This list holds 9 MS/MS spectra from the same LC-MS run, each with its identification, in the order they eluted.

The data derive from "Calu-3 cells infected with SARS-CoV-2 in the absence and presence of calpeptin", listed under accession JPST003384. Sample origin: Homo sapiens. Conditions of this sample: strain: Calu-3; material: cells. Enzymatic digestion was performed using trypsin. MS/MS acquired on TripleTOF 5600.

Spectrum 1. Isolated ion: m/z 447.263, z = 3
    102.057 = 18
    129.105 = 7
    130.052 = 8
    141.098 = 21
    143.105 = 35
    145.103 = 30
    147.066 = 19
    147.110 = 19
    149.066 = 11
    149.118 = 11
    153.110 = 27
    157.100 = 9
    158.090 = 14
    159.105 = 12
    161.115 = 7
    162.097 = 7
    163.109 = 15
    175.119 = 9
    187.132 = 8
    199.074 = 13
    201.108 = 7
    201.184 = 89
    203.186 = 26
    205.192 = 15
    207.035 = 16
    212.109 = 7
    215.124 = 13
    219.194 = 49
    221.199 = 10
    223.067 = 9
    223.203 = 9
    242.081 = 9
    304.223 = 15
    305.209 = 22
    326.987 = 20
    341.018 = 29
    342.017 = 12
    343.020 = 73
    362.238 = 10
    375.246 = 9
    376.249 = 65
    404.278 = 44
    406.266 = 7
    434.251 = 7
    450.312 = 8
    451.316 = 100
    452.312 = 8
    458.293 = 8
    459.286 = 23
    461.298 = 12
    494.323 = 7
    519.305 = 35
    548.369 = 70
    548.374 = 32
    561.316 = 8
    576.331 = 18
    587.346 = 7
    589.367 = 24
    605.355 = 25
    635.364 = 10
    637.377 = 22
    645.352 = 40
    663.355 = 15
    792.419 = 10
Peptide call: [+304.2054]-VDGSEPK[+304.2054], 98%
Mods: an iTRAQ 8-plex tag on the N-terminus and an iTRAQ 8-plex tag on K7 | Share of listed intensity explained: 27% | Order not fixed by the main ion series: none
Peak annotations: 451.316 -> y1, 548.369 -> y2, 404.278 -> b1, 519.305 -> b2, 576.331 -> b3, 663.355 -> b4, 792.419 -> b5, 645.352 -> b4-H2O, 635.364 -> a4, 305.209 -> whole tag

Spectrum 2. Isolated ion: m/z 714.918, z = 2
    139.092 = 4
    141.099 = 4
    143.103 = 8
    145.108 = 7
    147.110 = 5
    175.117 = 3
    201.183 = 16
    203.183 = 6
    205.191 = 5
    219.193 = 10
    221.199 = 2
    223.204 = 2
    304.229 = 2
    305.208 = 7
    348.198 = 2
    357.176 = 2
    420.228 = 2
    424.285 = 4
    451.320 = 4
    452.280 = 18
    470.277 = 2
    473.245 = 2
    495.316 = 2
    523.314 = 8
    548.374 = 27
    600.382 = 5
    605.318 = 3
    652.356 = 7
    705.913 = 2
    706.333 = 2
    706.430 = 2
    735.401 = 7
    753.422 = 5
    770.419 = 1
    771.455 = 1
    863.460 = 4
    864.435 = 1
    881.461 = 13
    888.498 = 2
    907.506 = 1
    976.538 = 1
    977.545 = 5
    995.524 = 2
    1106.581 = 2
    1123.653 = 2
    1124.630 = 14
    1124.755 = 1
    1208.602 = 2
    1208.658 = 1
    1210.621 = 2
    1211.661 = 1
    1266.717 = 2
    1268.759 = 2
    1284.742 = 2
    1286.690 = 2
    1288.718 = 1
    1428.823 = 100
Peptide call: [+304.2054]-FAETQPK[+304.2054], 99%
Mods: an iTRAQ 8-plex tag on the N-terminus and an iTRAQ 8-plex tag on K7 | Share of listed intensity explained: 60% | Order not fixed by the main ion series: none
Peak annotations: 451.320 -> y1, 548.374 -> y2, 977.545 -> y6, 452.280 -> b1, 523.314 -> b2, 652.356 -> b3, 753.422 -> b4, 881.461 -> b5, 888.498 -> y5-H2O, 735.401 -> b4-H2O, 863.460 -> b5-H2O, 864.435 -> b5-NH3, 424.285 -> a1, 495.316 -> a2, 705.913 -> prec-H2O++, 1428.823 -> prec

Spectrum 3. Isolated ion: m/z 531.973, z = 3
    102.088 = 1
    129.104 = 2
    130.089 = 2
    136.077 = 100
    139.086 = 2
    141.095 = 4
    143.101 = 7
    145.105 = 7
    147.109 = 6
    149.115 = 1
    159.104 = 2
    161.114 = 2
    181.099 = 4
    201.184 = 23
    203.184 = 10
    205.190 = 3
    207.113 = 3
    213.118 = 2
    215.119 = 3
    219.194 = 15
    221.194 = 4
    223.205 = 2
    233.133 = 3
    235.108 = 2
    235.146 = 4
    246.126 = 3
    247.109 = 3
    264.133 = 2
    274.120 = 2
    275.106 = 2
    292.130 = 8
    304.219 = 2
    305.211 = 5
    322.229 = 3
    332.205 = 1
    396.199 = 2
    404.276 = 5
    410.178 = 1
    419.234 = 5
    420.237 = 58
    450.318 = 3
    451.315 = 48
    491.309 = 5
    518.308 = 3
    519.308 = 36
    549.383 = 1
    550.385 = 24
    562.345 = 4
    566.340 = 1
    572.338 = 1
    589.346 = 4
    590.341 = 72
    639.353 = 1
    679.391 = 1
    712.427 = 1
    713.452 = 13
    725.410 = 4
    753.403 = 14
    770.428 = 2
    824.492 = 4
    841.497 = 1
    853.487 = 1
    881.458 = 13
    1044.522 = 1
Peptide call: [+304.2054]-DVAYQYVK[+304.2054], 99%
Mods: an iTRAQ 8-plex tag on the N-terminus and an iTRAQ 8-plex tag on K8 | Share of listed intensity explained: 71% | Order not fixed by the main ion series: none
Peak annotations: 451.315 -> y1, 550.385 -> y2, 713.452 -> y3, 841.497 -> y4, 420.237 -> b1, 519.308 -> b2, 590.341 -> b3, 753.403 -> b4, 881.458 -> b5, 1044.522 -> b6, 572.338 -> b3-H2O, 491.309 -> a2, 562.345 -> a3, 725.410 -> a4, 207.113 -> internal-AY-CO, 235.108 -> internal-AY, 136.077 -> imm. Y, 305.211 -> whole tag

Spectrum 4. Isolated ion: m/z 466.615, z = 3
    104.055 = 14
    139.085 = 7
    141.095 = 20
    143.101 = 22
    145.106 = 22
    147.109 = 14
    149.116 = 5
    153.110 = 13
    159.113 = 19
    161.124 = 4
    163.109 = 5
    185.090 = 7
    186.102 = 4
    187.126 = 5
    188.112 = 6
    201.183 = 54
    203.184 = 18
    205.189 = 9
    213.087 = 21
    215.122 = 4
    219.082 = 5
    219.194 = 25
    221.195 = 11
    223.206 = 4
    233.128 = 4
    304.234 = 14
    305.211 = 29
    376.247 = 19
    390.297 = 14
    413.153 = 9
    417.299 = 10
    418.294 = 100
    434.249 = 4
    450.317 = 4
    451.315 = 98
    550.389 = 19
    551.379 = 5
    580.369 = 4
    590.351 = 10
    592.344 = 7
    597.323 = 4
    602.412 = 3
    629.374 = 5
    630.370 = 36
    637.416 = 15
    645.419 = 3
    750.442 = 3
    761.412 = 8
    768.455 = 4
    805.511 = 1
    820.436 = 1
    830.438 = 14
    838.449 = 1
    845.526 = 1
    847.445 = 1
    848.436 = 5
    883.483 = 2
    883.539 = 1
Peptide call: [+304.2054]-LPDMSVK[+304.2054], 99%
Mods: an iTRAQ 8-plex tag on the N-terminus and an iTRAQ 8-plex tag on K7 | Share of listed intensity explained: 50% | Order not fixed by the main ion series: none
Peak annotations: 451.315 -> y1, 550.389 -> y2, 637.416 -> y3, 768.455 -> y4, 883.483 -> y5, 418.294 -> b1, 630.370 -> b3, 761.412 -> b4, 848.436 -> b5, 750.442 -> y4-H2O, 830.438 -> b5-H2O, 390.297 -> a1, 185.090 -> internal-PD-CO, 213.087 -> internal-PD, 104.055 -> imm. M, 305.211 -> whole tag

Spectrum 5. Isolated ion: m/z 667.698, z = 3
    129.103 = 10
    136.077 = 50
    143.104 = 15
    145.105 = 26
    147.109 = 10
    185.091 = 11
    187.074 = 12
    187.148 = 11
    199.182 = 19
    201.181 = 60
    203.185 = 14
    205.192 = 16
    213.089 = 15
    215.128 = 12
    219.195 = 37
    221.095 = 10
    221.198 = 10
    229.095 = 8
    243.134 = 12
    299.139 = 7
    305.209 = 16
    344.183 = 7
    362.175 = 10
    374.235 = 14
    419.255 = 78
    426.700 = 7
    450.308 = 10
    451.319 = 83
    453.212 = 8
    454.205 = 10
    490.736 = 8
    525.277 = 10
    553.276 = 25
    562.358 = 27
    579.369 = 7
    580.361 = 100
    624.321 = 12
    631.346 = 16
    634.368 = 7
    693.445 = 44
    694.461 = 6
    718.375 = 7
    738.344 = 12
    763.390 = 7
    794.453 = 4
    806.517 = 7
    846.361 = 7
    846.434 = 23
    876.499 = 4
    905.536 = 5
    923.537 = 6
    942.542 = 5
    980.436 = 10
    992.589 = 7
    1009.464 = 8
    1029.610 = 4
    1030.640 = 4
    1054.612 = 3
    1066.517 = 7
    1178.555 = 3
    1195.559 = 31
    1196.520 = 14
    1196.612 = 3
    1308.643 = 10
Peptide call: [+304.2054]-NPDSQYGELIEK[+304.2054], 99%
Mods: an iTRAQ 8-plex tag on the N-terminus and an iTRAQ 8-plex tag on K12 | Share of listed intensity explained: 51% | Order not fixed by the main ion series: P2-D3
Peak annotations: 451.319 -> y1, 580.361 -> y2, 693.445 -> y3, 806.517 -> y4, 992.589 -> y6, 419.255 -> b1, 631.346 -> b3, 718.375 -> b4, 846.434 -> b5, 1066.517 -> b7, 1195.559 -> b8, 1308.643 -> b9, 562.358 -> y2-H2O, 185.091 -> internal-PD-CO, 187.074 -> internal-GE, 213.089 -> internal-PD, 243.134 -> internal-EL, 136.077 -> imm. Y

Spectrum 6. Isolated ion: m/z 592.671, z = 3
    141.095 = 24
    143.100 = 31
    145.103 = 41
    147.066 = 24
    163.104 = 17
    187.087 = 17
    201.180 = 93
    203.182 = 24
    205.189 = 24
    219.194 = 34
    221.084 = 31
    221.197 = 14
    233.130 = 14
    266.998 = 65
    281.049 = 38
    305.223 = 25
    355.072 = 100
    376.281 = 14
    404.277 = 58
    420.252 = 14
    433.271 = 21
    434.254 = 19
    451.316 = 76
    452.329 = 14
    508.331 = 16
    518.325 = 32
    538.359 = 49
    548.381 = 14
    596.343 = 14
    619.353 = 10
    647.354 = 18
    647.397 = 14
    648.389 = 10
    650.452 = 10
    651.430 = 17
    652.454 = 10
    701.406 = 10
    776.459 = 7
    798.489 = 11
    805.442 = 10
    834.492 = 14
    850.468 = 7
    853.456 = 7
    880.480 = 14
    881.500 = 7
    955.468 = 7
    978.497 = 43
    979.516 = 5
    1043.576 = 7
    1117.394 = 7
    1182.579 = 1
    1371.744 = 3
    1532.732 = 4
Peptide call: [+304.2054]-VNETTEFLSK[+304.2054], 99%
Mods: an iTRAQ 8-plex tag on the N-terminus and an iTRAQ 8-plex tag on K10 | Share of listed intensity explained: 26% | Order not fixed by the main ion series: T4-E6
Peak annotations: 451.316 -> y1, 538.359 -> y2, 651.430 -> y3, 798.489 -> y4, 404.277 -> b1, 518.325 -> b2, 647.354 -> b3, 978.497 -> b6, 376.281 -> a1

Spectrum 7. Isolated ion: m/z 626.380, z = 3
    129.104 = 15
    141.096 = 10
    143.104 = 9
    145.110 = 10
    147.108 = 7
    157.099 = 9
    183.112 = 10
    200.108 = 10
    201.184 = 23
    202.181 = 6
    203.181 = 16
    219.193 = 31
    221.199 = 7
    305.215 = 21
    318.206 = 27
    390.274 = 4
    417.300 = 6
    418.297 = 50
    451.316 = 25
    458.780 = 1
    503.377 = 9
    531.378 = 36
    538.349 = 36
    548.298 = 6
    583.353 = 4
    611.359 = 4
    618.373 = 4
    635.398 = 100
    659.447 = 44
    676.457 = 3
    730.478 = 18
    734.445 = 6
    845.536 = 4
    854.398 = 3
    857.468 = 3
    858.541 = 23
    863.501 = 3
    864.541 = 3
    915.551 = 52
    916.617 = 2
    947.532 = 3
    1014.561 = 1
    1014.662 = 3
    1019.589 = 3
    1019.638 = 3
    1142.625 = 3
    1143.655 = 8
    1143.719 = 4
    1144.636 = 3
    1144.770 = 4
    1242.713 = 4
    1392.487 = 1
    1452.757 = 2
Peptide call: [+304.2054]-LLQAQGVEVPSK[+304.2054], 99%
Mods: an iTRAQ 8-plex tag on the N-terminus and an iTRAQ 8-plex tag on K12 | Share of listed intensity explained: 63% | Order not fixed by the main ion series: none
Peak annotations: 451.316 -> y1, 538.349 -> y2, 635.398 -> y3, 318.206 -> y3++, 863.501 -> y5, 1019.589 -> y7, 418.297 -> b1, 531.378 -> b2, 659.447 -> b3, 730.478 -> b4, 858.541 -> b5, 915.551 -> b6, 1143.655 -> b8, 1242.713 -> b9, 618.373 -> y3-NH3, 503.377 -> a2

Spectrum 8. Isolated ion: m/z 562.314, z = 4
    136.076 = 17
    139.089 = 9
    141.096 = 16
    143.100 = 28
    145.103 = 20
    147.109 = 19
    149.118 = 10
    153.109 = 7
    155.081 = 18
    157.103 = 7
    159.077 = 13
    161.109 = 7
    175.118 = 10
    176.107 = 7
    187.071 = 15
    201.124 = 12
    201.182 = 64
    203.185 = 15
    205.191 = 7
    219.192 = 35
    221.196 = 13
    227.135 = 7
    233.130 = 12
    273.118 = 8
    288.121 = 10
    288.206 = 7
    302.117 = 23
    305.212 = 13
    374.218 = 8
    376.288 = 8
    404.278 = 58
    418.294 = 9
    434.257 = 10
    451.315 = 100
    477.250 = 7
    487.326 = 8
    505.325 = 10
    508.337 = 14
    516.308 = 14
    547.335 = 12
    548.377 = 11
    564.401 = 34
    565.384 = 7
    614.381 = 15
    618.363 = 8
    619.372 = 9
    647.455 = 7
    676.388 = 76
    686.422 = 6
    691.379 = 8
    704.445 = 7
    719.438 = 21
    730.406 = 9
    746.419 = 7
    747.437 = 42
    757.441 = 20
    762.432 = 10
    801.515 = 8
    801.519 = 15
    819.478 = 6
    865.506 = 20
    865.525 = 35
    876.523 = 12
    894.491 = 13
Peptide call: [+304.2054]-VTNGAFTGEISPGM[+15.9949]IK[+304.2054], 98%
Mods: an iTRAQ 8-plex tag on the N-terminus, oxidation on M14 and an iTRAQ 8-plex tag on K16 | Share of listed intensity explained: 34% | Order not fixed by the main ion series: A5-F6, T7-S11, P12-M14
Peak annotations: 451.315 -> y1, 564.401 -> y2, 865.506 -> y5, 404.278 -> b1, 505.325 -> b2, 619.372 -> b3, 676.388 -> b4, 894.491 -> b6, 730.406 -> b5-NH3, 273.118 -> internal-TNG, 302.117 -> internal-PGM[+15.9949], 305.212 -> whole tag

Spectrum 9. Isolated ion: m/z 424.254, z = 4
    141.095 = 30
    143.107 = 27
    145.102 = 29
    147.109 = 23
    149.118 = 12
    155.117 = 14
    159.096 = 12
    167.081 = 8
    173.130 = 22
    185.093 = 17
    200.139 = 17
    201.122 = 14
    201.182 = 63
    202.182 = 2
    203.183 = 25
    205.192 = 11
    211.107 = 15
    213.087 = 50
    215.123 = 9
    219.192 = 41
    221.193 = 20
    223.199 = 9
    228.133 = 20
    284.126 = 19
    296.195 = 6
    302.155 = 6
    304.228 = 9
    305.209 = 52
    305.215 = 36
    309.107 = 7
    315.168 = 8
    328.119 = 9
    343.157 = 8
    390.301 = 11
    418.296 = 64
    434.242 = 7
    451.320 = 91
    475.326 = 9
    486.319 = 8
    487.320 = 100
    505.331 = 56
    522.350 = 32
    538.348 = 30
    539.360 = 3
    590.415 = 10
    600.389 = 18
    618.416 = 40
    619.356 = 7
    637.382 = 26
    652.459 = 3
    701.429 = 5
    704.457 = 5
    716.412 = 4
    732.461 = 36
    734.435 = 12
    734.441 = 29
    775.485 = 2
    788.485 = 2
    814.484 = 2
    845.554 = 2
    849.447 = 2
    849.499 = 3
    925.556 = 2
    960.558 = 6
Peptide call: [+304.2054]-LSLNIDPDAK[+304.2054], 99%
Mods: an iTRAQ 8-plex tag on the N-terminus and an iTRAQ 8-plex tag on K10 | Share of listed intensity explained: 44% | Order not fixed by the main ion series: none
Peak annotations: 451.320 -> y1, 522.350 -> y2, 637.382 -> y3, 734.435 -> y4, 849.447 -> y5, 418.296 -> b1, 505.331 -> b2, 618.416 -> b3, 732.461 -> b4, 845.554 -> b5, 960.558 -> b6, 716.412 -> y4-H2O, 487.320 -> b2-H2O, 390.301 -> a1, 590.415 -> a3, 704.457 -> a4, 284.126 -> internal-PDA, 315.168 -> internal-SLN, 305.215 -> whole tag